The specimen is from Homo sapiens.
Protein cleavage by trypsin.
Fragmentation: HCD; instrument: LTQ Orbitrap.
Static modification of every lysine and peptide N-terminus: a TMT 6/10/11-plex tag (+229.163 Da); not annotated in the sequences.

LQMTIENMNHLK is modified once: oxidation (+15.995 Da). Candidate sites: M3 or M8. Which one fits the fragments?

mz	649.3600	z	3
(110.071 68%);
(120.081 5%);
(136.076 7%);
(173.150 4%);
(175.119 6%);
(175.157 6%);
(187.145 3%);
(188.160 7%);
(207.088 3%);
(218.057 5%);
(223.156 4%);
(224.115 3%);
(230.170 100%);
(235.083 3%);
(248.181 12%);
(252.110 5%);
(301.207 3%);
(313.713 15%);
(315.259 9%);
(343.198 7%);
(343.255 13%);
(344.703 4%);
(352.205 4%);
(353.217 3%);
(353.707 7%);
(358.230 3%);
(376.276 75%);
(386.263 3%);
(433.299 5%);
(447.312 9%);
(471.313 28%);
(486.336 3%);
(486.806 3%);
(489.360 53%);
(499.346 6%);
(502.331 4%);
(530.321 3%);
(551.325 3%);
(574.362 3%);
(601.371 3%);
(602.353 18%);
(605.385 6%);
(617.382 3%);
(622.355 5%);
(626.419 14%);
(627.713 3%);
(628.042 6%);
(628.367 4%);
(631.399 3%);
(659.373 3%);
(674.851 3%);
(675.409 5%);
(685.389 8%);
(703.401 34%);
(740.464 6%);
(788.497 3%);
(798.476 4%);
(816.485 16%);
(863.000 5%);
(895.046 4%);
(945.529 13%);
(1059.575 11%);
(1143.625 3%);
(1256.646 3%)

The modification is located at M8, i.e. LQMTIENM[Oxidation]NHLK. Checked against b3 at 602.353, b4 at 703.401 and b5 at 816.485: M8 fits, no fit for M3.

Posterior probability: 99%
Assignments:
110.07,imm(H)
224.12,internal-NH-CO
230.17,tag ion
252.11,internal-NH
313.71,y3^2+
315.26,a1
343.26,b1
376.28,y1
471.31,b2
489.36,y2
574.36,a3
602.35,b3
626.42,y3
675.41,a4
685.39,b4-H2O
703.40,b4
740.46,y4
798.48,b5-H2O
816.49,b5
945.53,b6
1059.58,b7
1256.65,b9-CH4SO